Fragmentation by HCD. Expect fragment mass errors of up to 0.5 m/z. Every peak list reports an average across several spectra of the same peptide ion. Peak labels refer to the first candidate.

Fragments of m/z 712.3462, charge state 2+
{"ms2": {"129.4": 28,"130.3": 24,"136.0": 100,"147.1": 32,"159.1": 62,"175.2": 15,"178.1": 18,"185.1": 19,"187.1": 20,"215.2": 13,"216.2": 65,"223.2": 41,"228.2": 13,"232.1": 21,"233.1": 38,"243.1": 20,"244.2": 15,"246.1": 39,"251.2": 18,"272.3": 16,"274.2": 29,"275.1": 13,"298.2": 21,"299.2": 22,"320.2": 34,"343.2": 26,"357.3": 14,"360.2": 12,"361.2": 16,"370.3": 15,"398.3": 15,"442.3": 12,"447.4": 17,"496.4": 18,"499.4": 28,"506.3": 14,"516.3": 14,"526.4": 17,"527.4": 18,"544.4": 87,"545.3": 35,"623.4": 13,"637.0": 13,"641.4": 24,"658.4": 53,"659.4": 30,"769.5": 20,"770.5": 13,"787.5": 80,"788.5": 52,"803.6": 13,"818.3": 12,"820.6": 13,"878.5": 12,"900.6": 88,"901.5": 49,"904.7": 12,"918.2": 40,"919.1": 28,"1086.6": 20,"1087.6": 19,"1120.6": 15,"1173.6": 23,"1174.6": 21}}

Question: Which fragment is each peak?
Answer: 147.1 y1 +K | 246.1 y2 +V | 360.2 y3 +N | 447.4 y4 +S | 544.4 y5 +P | 658.4 y6 +N | 787.5 y7 +E | 900.6 y8 +L | 1086.6 y9 +W | 1173.6 y10 +S | 251.2 b2 +YS | 228.2 y2-H2O | 526.4 y5-H2O | 527.4 y5-NH3 | 641.4 y6-NH3 | 233.1 b2-H2O | 320.2 b3-H2O | 506.3 b4-H2O | 223.2 a2 | 159.1 Imm-W | 545.3 y5 M+1 | 659.4 y6 M+1 | 788.5 y7 M+1 | 901.5 y8 M+1 | 1174.6 y10 M+1

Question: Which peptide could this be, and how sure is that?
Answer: YSSWLENPSNVK, 99%